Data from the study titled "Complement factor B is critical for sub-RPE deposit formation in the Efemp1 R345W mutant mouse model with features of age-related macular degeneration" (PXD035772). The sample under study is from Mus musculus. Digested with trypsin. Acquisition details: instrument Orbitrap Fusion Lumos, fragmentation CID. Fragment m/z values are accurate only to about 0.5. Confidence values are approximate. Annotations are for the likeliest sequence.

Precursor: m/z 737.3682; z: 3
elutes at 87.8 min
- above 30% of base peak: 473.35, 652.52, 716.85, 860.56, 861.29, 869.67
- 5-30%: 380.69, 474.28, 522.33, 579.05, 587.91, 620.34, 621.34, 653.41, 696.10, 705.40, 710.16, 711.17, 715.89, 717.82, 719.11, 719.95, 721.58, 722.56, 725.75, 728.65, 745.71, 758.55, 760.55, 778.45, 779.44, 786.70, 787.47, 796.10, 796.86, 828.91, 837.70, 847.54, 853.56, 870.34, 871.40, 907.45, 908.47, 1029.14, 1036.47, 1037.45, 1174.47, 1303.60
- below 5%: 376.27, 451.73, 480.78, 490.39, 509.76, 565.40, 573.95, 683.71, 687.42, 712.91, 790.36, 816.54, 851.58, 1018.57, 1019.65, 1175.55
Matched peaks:
ion	m/z
y1	376.27
y2	473.35
y3	620.34
y4	721.58
y5	778.45
y6	907.45
y7	1036.47
y11(2+)	719.11
b6(2+)	480.78
b8	1174.47
b8(2+)	587.91
b9	1303.60
b9(2+)	652.52
b10(2+)	716.85
b12(2+)	796.10
b13(2+)	869.67
b7-H2O(2+)	522.33
b8-H2O(2+)	579.05
b13-H2O(2+) or y13-NH3(2+)	860.56
y3 13C	621.34
y4 13C	722.56
y5 13C	779.44
b8 13C	1175.55
Possible sequences:
  [+229.1629]-LMHM[+31.9898]ADTIEEGTM[+15.9949]PK[+229.1629] - 80%
  [+229.1629]-LM[+31.9898]HMADTIEEGTM[+15.9949]PK[+229.1629] - 5%
The fragments leave the site open.
Species: Mus musculus